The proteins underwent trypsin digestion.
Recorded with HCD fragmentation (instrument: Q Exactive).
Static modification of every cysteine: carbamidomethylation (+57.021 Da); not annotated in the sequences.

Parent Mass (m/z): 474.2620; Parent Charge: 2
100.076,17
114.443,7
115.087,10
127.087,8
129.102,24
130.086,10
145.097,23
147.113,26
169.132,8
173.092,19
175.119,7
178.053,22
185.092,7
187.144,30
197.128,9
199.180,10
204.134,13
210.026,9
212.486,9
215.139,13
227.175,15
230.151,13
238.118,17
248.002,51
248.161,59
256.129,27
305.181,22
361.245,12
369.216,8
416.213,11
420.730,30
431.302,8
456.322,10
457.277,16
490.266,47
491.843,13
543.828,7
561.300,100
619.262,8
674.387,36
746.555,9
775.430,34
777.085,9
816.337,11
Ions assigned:
y1 147.113
y2 204.134
y3 305.181
y5 490.266
y6 561.300
y7 674.387
y8 775.430
b2 173.092
y1-H2O 129.102
y1-NH3 130.086
y4-NH3 416.213
b3-H2O 256.129
b4-H2O 369.216
a2 145.097
internal TL-CO 187.144
internal TL-H2O 197.128
internal TL 215.139
Proposed peptides:
1. ATTLAGQTGK (prob. 0.99)
Mods: none
Theoretical neutral mass: 946.5084 Da
Precursor mass error: +1.1 ppm
Share of listed intensity explained: 53%
Backbone bonds with an ion: 7 of 9
Order not shown by the fragments: A1-T2, G6-Q7